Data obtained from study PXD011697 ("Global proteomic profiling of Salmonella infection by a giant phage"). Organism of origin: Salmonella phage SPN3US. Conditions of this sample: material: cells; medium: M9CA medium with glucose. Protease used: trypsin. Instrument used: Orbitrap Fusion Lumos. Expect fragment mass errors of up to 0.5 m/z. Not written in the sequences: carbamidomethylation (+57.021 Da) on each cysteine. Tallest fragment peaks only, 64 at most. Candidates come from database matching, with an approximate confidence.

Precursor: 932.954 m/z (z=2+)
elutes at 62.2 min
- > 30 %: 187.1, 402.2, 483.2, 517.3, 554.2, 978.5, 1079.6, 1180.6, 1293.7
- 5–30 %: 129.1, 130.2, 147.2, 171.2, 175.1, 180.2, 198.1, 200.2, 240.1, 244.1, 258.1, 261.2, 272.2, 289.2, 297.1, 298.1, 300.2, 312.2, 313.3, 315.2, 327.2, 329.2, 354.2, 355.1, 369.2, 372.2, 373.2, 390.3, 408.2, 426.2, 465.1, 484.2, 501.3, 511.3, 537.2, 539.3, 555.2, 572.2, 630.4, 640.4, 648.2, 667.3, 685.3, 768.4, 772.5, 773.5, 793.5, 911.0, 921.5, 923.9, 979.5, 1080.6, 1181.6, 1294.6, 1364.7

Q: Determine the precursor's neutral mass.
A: From (m/z − 1.00728) × 2 we get 1863.893 Da.

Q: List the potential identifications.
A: EGGEQALTTGQYIDLNR - 99%

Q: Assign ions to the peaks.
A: 175.1 -> y1+, 187.1 -> b2+, 244.1 -> b3+, 272.2 -> y2-NH3+, 289.2 -> y2+, 355.1 -> b4-H2O+, 373.2 -> b4+, 402.2 -> y3+, 483.2 -> b5-H2O+, 501.3 -> b5+, 517.3 -> y4+, 554.2 -> b6-H2O+, 572.2 -> b6+, 630.4 -> y5+, 667.3 -> b7-H2O+, 685.3 -> b7+, 768.4 -> b8-H2O+, 793.5 -> y6+, 921.5 -> y7+, 923.9 -> p-H2O++, 978.5 -> y8+, 979.5 -> y8+ iso1, 1079.6 -> y9+, 1080.6 -> y9+ iso1, 1180.6 -> y10+, 1181.6 -> y10+ iso1, 1293.7 -> y11+, 1294.6 -> y11+ iso1, 1364.7 -> y12+

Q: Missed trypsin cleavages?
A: Count: 0.